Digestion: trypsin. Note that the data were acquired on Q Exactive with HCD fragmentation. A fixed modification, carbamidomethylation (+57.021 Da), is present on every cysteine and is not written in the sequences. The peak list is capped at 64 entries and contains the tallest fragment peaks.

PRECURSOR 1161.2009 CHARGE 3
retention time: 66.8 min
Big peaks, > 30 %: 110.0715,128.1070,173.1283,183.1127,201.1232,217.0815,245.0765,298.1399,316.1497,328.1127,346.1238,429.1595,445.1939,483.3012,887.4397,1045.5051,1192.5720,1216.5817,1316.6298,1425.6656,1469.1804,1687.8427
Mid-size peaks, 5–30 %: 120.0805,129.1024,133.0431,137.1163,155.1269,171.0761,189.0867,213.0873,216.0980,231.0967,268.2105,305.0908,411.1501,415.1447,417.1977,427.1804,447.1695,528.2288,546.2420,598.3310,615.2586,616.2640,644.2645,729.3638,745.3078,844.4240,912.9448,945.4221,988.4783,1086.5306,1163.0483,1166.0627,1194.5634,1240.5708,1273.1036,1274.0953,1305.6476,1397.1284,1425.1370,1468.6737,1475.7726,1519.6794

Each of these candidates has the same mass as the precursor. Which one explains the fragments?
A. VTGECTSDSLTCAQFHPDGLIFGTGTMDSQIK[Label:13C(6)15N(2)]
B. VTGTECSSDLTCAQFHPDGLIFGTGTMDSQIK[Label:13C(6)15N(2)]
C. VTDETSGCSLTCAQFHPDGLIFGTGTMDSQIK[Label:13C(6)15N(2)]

Choice C (VTDETSGCSLTCAQFHPDGLIFGTGTMDSQIK[Label:13C(6)15N(2)]).

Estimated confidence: almost certain, 99%
Ion assignments: y1+ (155.13), y2+ (268.21), y4+ (483.30), y5+ (598.33), y6+ (729.36), y8+ (887.44), y9+ (988.48), y10+ (1045.51), y11+ (1192.57), y12+ (1305.65), y14+ (1475.77), y16+ (1687.84), y16++ (844.42), y17++ (912.94), y21++ (1166.06), y22++ (1216.58), y23++ (1273.10), y24++ (1316.63), y26++ (1425.14), y27++ (1468.67), b2+ (201.12), b3+ (316.15), b4+ (445.19), b5+ (546.24), y1-H2O+ (137.12), b2-H2O+ (183.11), b3-H2O+ (298.14), b4-H2O+ (427.18), b5-H2O+ (528.23), b6-H2O+ (615.26), a2+ (173.13), a4+ (417.20), internal-TS-H2O (171.08), internal-TS (189.09), internal-PD (213.09), internal-SQ (216.10), internal-TD (217.08), internal-ET (231.10), internal-DE (245.08), internal-SGC (305.09), internal-TDE-H2O (328.11), internal-TDE (346.12), internal-TDET (447.17), imm. H (110.07), imm. F (120.08), imm. C(cam) (133.04), y27++ isotope (1469.18)